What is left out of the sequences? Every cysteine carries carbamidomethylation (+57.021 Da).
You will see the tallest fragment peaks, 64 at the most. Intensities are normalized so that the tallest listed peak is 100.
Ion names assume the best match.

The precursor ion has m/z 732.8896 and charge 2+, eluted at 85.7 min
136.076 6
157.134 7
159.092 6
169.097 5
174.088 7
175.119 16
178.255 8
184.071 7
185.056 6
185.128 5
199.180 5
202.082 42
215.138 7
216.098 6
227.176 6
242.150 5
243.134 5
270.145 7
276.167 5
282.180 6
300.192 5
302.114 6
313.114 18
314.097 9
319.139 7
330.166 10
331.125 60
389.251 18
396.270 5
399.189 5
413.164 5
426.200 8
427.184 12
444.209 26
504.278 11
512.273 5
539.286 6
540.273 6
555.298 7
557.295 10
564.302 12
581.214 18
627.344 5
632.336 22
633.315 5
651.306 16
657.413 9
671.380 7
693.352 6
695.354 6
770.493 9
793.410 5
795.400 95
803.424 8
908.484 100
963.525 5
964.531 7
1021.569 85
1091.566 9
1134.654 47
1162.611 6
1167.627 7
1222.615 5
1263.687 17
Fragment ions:
- Imm-Y, 136.076
- a2, 174.088
- y1, 175.119
- b2-H2O, 184.071
- b2-NH3, 185.056
- int(LL-CO), 199.180
- b2, 202.082
- int(LT), 215.138
- int(LL), 227.176
- int(EL), 243.134
- y2, 276.167
- b3-H2O, 313.114
- b3-NH3, 314.097
- int(SEL), 330.166
- b3, 331.125
- y3, 389.251
- b4-H2O, 426.200
- b4-NH3, 427.184
- b4, 444.209
- y4, 504.278
- b5-H2O, 539.286
- b5-NH3, 540.273
- b5, 557.295
- y5, 632.336
- y6, 795.400
- y7, 908.484
- y8, 1021.569
- y9, 1134.654
- y10, 1263.687
Peptide: NSELLIYQDLTR - 99%
PTMs: none | Elemental formula: C64H105N17O22 | Calculated monoisotopic mass: 1463.7620 Da | Precursor error: +1.8 ppm | Explained intensity: 73% | Cleavages seen: 10 of 11 | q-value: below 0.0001 | Neutral mass: 1463.765 Da | Residues the ladder does not order: N1-S2

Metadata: Biological source: Moorella thermoacetica ATCC 39073. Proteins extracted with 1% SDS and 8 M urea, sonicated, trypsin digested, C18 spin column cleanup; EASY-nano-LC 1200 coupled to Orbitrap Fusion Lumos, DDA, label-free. Enzyme: trypsin. These are HCD spectra acquired on Orbitrap Fusion Lumos.